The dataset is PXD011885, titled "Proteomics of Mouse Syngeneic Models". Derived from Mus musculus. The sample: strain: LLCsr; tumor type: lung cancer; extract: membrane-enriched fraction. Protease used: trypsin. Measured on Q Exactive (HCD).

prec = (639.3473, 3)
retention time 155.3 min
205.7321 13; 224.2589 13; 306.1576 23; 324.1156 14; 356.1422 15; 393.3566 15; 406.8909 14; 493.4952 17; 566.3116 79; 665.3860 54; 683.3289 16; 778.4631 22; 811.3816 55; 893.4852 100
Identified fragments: 306.1576 y2, 566.3116 y4, 665.3860 y5, 778.4631 y6, 893.4852 y7, 811.3816 b7, 356.1422 internal PEE
Assignment: VLQDPEEIVDLVFLMR
P(correct): 90%
Mods: none
Error: +4.0 ppm
Intensity explained: 77%
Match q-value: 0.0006
Protein match: Neogenin (Neo1, P97798)
Protein positions: 250-265
Protein's organism: Mus musculus